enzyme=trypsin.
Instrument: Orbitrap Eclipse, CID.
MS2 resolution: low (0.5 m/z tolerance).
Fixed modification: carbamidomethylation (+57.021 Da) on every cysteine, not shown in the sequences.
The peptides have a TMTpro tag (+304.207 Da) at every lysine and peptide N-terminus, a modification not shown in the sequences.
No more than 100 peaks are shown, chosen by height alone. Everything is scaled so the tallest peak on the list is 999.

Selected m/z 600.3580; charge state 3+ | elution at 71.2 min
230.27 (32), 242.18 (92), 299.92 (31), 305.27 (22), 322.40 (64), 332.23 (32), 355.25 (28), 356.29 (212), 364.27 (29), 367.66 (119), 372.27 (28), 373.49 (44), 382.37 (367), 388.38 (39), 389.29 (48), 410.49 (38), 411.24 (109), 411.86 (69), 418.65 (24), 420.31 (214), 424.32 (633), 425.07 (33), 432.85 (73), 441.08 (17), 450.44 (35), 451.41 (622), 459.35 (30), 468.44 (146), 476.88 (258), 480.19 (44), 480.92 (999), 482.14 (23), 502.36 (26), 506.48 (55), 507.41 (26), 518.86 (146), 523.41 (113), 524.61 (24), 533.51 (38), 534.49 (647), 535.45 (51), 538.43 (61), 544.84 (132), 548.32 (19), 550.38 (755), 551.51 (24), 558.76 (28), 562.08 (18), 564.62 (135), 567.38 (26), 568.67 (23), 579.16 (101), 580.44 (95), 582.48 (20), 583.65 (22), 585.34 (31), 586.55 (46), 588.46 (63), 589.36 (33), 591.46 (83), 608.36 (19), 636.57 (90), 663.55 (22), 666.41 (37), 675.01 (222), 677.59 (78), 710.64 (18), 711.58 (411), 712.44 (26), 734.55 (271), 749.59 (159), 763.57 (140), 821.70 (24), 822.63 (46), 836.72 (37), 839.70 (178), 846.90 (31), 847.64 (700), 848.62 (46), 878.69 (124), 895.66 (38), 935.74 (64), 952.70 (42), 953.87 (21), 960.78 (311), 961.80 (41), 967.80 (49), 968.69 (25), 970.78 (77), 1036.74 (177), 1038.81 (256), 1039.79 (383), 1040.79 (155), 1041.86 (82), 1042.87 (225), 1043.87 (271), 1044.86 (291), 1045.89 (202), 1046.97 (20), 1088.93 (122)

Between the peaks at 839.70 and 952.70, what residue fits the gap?
The gap is 113.00, which matches leucine or isoleucine (L/I), residue mass 113.08.

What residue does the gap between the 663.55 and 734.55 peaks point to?
The residue matching the gap of 71.00 is alanine (A), residue mass 71.04.

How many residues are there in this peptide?
Residue count: 10.

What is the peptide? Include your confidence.
TQEAIIQIM[+15.9949]K
Confidence in the match: almost certain
Competing matches: -

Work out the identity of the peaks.
  480.92 b6^2
  847.64 b5
  534.49 b2
  424.32 b5^2
  451.41 y1
  711.58 y3
  960.78 b6
  734.55 b4
  476.88 y5^2
  675.01 b9^2
  420.31 y4^2
  839.70 y4
  544.84 b7^2
  580.44 y2-H2O
  506.48 a2
  535.45 b2 M+1
  848.62 b5 M+1
  822.63 y4-NH3
  952.70 y5
  961.80 b6 M+1
  533.51 y6^2
  712.44 y3 M+1
  663.55 b3
  953.87 y5 M+1

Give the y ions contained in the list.
y1, y3, y4, y5 and y6.

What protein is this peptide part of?
Cullin-5 (CUL5, Q93034), residues 715 to 724.

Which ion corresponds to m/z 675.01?
For m/z 675.01, the assignment is b9^2: the first 9 residues (TQEAIIQIM), charge 2+.